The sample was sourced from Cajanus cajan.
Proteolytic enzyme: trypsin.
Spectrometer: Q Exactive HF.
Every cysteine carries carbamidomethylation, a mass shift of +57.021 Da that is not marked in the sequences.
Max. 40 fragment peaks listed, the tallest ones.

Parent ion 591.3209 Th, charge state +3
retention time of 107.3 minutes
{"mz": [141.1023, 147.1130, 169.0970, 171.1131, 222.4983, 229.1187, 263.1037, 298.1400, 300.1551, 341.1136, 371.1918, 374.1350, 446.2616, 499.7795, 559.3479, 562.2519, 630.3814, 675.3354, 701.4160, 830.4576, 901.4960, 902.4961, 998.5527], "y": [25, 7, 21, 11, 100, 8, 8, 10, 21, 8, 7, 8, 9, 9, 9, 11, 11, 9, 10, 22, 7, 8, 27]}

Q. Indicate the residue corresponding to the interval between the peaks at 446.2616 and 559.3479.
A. They sit 113.0863 apart, and that matches leucine or isoleucine (L/I) (residue mass 113.0841).

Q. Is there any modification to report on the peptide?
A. No, nothing to report.

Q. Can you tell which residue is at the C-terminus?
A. K, lysine.

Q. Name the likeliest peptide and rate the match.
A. {"VAVEDFLPAEAAIDAIK": 0.98}

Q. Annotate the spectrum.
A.
y10 998.5527
y8 830.4576
internal-AVE 300.1551
y6 630.3814
b2 171.1131
y7 701.4160
internal-PAE 298.1400
y4 446.2616
y5 559.3479
y10(2+) 499.7795
y9 M+1 902.4961
y1 147.1130
y9 901.4960
internal-AAID 371.1918

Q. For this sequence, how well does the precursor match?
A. The calculated m/z is 591.3207, so the error is +0.3 ppm.

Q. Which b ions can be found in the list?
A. b2.